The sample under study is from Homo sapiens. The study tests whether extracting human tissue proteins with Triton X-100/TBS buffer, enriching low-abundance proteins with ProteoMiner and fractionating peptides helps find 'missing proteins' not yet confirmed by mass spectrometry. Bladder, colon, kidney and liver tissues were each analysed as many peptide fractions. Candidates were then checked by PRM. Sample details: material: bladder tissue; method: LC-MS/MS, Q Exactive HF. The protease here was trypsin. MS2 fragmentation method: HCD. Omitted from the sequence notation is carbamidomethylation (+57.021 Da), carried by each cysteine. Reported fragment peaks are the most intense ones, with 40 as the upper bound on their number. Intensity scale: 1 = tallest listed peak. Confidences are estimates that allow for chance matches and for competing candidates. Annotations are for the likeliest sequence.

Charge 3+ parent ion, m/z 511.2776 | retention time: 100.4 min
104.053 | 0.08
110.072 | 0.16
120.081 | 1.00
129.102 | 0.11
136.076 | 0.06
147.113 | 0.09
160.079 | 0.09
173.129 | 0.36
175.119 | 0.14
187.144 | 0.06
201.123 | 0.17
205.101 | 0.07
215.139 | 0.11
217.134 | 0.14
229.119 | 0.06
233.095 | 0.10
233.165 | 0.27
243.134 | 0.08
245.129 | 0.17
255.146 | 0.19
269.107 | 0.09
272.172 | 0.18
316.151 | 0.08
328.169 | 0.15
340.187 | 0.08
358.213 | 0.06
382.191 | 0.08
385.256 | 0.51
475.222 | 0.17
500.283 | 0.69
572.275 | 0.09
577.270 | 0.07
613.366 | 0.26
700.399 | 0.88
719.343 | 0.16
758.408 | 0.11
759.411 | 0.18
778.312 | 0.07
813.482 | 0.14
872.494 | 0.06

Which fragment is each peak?
y1 175.119
y2 272.172
y3 385.256
y4 500.283
y5 613.366
y6 700.399
y7 813.482
b2 233.095
b4 475.222
b5 572.275
b6 719.343
y2-NH3 255.146
b3-H2O 328.169
a2 205.101
IS-CO internal 173.129
TI-CO internal 187.144
IS internal 201.123
TI internal 215.139
PF-CO internal 217.134
LD internal 229.119
IE internal 243.134
PF internal 245.129
SLD internal 316.151
IEP internal 340.187
PFI internal 358.213
immonium M 104.053
immonium F 120.081

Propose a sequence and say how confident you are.
MTIEPFISLDLPR (99%)

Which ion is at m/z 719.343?
m/z 719.343 corresponds to b6, i.e. the first 6 residues (MTIEPF), charge 1+.